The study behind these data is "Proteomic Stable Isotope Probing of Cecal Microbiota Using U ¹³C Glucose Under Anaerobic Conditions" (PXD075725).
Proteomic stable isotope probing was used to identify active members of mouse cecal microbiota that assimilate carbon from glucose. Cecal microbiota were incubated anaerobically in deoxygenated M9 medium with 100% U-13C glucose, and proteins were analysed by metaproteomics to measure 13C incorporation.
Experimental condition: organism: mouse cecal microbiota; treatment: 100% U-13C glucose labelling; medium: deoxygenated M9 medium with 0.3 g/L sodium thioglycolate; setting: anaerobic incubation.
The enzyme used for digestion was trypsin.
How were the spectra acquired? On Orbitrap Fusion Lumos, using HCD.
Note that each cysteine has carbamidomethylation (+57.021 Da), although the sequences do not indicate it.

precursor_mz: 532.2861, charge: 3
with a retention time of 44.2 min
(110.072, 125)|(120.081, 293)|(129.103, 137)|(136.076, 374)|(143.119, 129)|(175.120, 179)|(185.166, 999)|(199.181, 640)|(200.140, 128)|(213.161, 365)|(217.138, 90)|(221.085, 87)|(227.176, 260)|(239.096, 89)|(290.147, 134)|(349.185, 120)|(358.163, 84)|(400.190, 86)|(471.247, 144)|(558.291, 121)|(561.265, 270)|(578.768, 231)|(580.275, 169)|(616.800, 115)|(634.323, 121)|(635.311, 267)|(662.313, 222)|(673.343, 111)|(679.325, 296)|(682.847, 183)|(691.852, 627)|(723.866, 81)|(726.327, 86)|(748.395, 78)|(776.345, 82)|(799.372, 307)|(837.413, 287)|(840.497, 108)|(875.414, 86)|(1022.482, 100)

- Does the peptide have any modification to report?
  None.

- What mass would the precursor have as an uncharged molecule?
  By the relation M = (m/z − 1.00728) × 3, M is 1593.836 Da.

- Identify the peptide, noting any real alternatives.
  VILIDEIHTPDSSR
Confidence: 99%

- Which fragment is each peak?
  175.12  y1
349.19  y3
561.27  y5
662.31  y6
799.37  y7
400.19  y7++
578.77  y10++
635.31  y11++
691.85  y12++
748.40  y13++
213.16  b2
682.85  y12-H2O++
185.17  a2
199.18  int IL-CO
227.18  int IL
358.16  int IDE
471.25  int LIDE
110.07  imm. H